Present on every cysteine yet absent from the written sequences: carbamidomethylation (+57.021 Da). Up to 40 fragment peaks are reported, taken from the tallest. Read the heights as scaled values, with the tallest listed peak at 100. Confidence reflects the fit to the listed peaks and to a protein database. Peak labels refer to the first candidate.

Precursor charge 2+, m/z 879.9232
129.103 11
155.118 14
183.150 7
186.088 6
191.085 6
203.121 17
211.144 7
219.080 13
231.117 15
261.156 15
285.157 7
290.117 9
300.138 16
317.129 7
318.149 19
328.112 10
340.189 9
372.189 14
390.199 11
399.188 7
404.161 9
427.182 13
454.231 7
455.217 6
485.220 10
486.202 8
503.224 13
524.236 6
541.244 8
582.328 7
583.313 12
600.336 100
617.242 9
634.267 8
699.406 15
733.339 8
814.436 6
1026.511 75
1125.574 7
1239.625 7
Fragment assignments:
129.103: y1-H2O
183.150: internal PI-CO
186.088: internal AN
191.085: internal MS-CO
203.121: a2
211.144: internal PI
219.080: internal MS
231.117: b2
261.156: y2
285.157: internal ANV
290.117: internal SMA
300.138: b3-H2O
317.129: internal MAN
318.149: b3
328.112: internal PDD
340.189: internal PIE
372.189: y3-H2O
390.199: y3
404.161: internal SMAN
427.182: internal VPDD
454.231: internal PIEN
524.236: internal PDDVP
582.328: y5-H2O
583.313: y5-NH3
600.336: y5
617.242: b6-NH3
634.267: b6
699.406: y6
733.339: b7
814.436: y7
1026.511: y9
1125.574: y10
1239.625: y11
Interpretation: VMSMANVPDDVPIENK
Conf.: 0.99
Formula: C74H123N19O26S2; Theoretical neutral mass: 1757.8328 Da; Explained intensity: 88%; Source protein: Protein translocase subunit SecA (secA, A0ABY6I8V9); Stretches of unproven order: V1-M2, M4-A5, P8-D9, P12-I13, N15-K16

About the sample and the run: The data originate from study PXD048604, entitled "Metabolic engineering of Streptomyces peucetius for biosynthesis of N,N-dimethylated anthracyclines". The sample is from Streptomyces peucetius subsp. caesius. The proteins had been digested by trypsin. The mass spectrometer used was Q Exactive HF, with HCD as the fragmentation method.